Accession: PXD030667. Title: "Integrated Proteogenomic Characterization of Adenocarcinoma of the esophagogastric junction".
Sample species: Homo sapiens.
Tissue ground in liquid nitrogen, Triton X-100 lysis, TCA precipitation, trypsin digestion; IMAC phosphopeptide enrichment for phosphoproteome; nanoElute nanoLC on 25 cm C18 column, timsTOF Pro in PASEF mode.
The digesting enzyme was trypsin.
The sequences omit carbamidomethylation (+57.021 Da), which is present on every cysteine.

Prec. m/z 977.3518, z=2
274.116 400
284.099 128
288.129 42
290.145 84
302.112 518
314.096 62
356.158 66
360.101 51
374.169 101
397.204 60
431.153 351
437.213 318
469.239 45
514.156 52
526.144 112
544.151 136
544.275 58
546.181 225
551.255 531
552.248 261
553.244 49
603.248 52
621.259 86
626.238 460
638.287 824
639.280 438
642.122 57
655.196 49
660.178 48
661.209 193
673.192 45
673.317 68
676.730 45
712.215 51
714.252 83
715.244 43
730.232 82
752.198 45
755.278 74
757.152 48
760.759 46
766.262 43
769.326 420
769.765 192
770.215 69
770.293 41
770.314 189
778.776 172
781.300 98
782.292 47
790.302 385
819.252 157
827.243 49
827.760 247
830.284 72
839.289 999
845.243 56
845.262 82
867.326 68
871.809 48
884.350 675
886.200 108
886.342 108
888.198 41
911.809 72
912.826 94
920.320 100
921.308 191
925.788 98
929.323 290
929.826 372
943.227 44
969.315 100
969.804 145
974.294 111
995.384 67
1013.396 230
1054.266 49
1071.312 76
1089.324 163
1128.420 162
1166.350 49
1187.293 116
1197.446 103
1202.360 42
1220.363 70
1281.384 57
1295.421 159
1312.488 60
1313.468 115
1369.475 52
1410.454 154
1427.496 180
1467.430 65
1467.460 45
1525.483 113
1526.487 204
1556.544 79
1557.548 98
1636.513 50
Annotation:
* 626.238 = y5
* 755.278 = y6
* 1166.350 = y9
* 1281.384 = y10
* 1467.430 = y12
* 912.826 = y15 2+
* 374.169 = b3
* 544.275 = b5
* 673.317 = b6
* 839.289 = b14 2+
* 1369.475 = y12-H3PO4
* 356.158 = b3-H2O
* 469.239 = b4-H2O
* 790.302 = b14-H3PO4 2+
* 830.284 = b14-H2O 2+
Assignment: EFPLGEDS[+79.9663]DEEPDHEE
Assignment confidence: confident, 99%
Theoretical neutral mass: 1952.6837 Da
Precursor error: +2.7 ppm
Matched intensity: 18%
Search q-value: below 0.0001
Observed mass: 1952.689 Da